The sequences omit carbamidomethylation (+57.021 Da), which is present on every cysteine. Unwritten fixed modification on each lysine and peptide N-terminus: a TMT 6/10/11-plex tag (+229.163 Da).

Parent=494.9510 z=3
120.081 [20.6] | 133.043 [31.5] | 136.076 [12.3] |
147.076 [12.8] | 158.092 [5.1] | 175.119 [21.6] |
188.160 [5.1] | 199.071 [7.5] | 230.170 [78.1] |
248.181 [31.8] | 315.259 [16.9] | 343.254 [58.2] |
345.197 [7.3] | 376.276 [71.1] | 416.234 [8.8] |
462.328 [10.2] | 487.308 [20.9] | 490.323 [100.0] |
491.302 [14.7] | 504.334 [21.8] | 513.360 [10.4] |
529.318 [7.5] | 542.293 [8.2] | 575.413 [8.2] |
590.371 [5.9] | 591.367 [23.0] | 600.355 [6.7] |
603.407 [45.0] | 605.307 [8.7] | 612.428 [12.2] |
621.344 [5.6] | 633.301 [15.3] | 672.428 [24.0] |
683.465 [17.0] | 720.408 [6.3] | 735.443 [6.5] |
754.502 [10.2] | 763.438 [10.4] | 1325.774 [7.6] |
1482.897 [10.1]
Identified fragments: 376.276 = y1 +K, 504.334 = y2 +Q, 591.367 = y3 +S, 720.408 = y4 +E, 343.254 = b1 +L, 490.323 = b2 +F, 603.407 = b3 +L, 763.438 = b4 +C, 487.308 = y2-NH3, 315.259 = a1, 462.328 = a2, 575.413 = a3, 735.443 = a4, 120.081 = imm(F), 133.043 = imm(C(cam)), 230.170 = whole tag
Plausible peptides:
- LFLCESQK (99%)
PTMs: only the fixed ones; Chemical formula: C61[13C]8H113N13[15N]2O18S; Theoretical neutral mass: 1481.8318 Da; Matched intensity: 66%; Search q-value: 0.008; Precursor neutral mass: 1481.831 Da

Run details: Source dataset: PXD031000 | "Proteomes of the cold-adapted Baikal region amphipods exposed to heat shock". Sample conditions: organism: Eulimnogammarus cyaneus; material: whole body; mixed conditions: heat shock (24.6 °C, 24 h), control 6 °C before and after exposition, pooled reference. Digestion was done with trypsin. Acquisition was done on Q Exactive. These are deconvoluted peaks, so an ion of higher charge, the precursor included, can appear at its 1+ m/z.